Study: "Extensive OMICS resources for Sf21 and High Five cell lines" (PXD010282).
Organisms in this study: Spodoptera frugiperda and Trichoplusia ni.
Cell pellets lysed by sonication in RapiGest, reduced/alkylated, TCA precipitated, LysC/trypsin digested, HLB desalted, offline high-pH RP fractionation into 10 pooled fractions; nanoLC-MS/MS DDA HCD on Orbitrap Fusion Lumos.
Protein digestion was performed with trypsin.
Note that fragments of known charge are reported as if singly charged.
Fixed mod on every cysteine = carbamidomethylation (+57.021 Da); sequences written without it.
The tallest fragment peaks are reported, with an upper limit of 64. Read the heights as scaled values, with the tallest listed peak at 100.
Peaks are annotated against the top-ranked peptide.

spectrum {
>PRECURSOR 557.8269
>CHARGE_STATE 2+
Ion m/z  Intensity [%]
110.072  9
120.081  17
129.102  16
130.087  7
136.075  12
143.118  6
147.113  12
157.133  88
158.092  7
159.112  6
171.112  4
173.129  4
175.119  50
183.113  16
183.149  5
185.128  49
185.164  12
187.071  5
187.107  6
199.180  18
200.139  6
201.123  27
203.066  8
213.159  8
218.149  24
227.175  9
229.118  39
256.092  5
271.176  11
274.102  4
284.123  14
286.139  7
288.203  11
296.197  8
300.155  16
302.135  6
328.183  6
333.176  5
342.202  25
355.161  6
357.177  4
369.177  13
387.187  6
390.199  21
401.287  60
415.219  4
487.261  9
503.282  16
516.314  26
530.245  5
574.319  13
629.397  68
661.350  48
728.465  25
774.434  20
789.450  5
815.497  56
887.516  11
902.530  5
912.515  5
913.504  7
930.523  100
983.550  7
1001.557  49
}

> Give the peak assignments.
a2 (157.133), y1-NH3 (158.092), internal-SV-CO (159.112), y1 (175.119), b2 (185.128), internal-VL-CO (185.164), internal-AD (187.071), internal-SV (187.107), internal-IL-CO (199.180), internal-LD-CO (201.123), internal-DS (203.066), internal-VL (213.159), internal-IL (227.175), internal-LD (229.118), internal-ADS-H2O (256.092), y2-NH3 (271.176), internal-ADS (274.102), internal-DSV-H2O (284.123), y2 (288.203), b3 (300.155), internal-DSV (302.135), internal-LDI (342.202), b4-H2O (369.177), b4 (387.187), y3 (401.287), internal-DSVL (415.219), y4 (516.314), y5 (629.397), y6 (728.465), y7 (815.497), y8-H2O (912.515), y8-NH3 (913.504), y8 (930.523), y9-H2O (983.550), y9 (1001.557)

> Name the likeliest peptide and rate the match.
LADSVLDILR, secure

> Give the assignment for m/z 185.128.
The annotation at m/z 185.128 is b2, which stands for the first 2 residues (LA), charge 1+.

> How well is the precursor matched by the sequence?
By calculation the m/z is 557.8270, which means an error of -0.1 ppm.